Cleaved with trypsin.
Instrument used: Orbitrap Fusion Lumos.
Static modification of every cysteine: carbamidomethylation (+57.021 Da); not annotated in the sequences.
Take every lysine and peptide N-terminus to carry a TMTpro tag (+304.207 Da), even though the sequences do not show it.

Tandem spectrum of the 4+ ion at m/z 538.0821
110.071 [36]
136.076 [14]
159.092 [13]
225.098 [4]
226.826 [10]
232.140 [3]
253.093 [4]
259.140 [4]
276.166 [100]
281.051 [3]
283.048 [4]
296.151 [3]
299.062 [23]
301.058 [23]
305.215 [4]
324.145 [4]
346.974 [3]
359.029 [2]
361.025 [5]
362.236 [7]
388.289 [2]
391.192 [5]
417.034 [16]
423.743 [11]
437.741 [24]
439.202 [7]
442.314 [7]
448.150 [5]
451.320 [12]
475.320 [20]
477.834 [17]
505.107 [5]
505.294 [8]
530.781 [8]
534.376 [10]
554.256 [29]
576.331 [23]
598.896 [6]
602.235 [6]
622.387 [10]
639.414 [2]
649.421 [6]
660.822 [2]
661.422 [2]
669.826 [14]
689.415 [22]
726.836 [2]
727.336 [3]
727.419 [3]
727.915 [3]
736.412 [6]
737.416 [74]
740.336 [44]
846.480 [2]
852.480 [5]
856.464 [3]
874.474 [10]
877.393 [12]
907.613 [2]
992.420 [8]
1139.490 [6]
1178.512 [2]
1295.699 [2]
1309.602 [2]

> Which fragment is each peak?
576.331 is b3 | 689.415 is b4 | 477.834 is y3²⁺ | 136.076 is Imm-Y | 451.320 is y1 | 534.376 is y4²⁺ | 505.294 is b2 | 442.314 is y2²⁺ | 598.896 is y5²⁺ | 649.421 is y6²⁺ | 852.480 is b5 | 305.215 is cleaved tag | 661.422 is a4

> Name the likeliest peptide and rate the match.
{"AEALYTEIAKK": "99%"}
Probable second peptide in the scan: GLFDHWYDTR (3+), giving 276.166 is y2 | 391.192 is y3 | 475.320 is b2 | 554.256 is y4 | 622.387 is b3 | 737.416 is b4 | 740.336 is y5 | 874.474 is b5 | 877.393 is y6 | 992.420 is y7 | 1139.490 is y8